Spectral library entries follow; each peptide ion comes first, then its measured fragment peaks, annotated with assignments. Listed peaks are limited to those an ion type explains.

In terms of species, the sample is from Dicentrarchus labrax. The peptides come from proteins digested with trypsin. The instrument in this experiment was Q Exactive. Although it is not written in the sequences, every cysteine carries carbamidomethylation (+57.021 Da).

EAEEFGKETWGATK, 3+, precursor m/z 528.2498
- [120.081,31%] [imm F]
- [129.066,3%] [internal GA]
- [129.102,100%] [y1-H2O+]
- [130.086,24%] [y1-NH3+]
- [147.113,36%] [y1+]
- [159.092,34%] [imm W]
- [173.092,20%] [a2+]
- [183.076,34%] [b2-H2O+]
- [186.124,26%] [internal GK]
- [201.087,10%] [b2+]
- [213.087,6%] [internal ET-H2O]
- [230.114,3%] [internal GAT]
- [230.150,8%] [y2-H2O+]
- [231.098,6%] [internal ET]
- [241.082,29%] [internal EE-H2O]
- [248.160,29%] [y2+]
- [259.093,20%] [internal EE]
- [273.139,6%] [y5-NH3++]
- [297.156,3%] [internal GKE-H2O]
- [312.119,19%] [b3-H2O+]
- [315.167,5%] [internal GKE]
- [319.197,9%] [y3+]
- [333.192,5%] [internal FGK]
- [358.208,4%] [y4-H2O+]
- [376.219,44%] [y4+]
- [441.161,8%] [b4-H2O+]
- [460.745,6%] [y8++]
- [462.234,6%] [internal EFGK]
- [480.250,7%] [y9-H2O++]
- [489.256,17%] [y9++]
- [545.277,4%] [y5-NH3+]
- [553.785,5%] [y10-H2O++]
- [562.298,27%] [y5+]
- [562.790,22%] [y10++]
- [563.294,23%] [y10++ 13C]
- [618.307,17%] [y11-H2O++]
- [627.314,5%] [y11++]
- [663.346,23%] [y6+]
- [682.827,10%] [y12-H2O++]
- [691.832,4%] [y12++]
- [692.333,5%] [y12++ 13C]
- [727.350,3%] [y13++]
- [774.378,14%] [y7-H2O+]
- [792.388,38%] [y7+]
- [902.390,5%] [b8-H2O+]
- [920.483,4%] [y8+]
- [977.506,13%] [y9+]
- [1003.437,3%] [b9-H2O+]
Probability correct: 99%

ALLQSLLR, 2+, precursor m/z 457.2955
- [84.045,9%] [imm Q-NH3]
- [86.097,100%] [imm L/I]
- [101.072,3%] [imm Q]
- [157.108,2%] [y1-H2O+]
- [157.134,56%] [a2+]
- [158.092,3%] [y1-NH3+]
- [175.119,22%] [y1+]
- [183.112,2%] [internal SL-H2O]
- [185.128,30%] [b2+]
- [199.180,4%] [internal LL-CO]
- [201.123,3%] [internal SL]
- [227.176,3%] [internal LL]
- [242.149,9%] [internal LQ]
- [271.176,6%] [y2-NH3+]
- [288.203,9%] [y2+]
- [298.212,3%] [b3+]
- [299.687,2%] [y5-H2O++]
- [311.170,2%] [internal LQS-H2O]
- [329.182,2%] [internal LQS]
- [356.229,3%] [y6-H2O++]
- [365.234,2%] [y6++]
- [401.287,4%] [y3+]
- [488.319,35%] [y4+]
- [598.367,6%] [y5-H2O+]
- [599.352,5%] [y5-NH3+]
- [616.377,24%] [y5+]
- [729.460,23%] [y6+]
Probability correct: 99%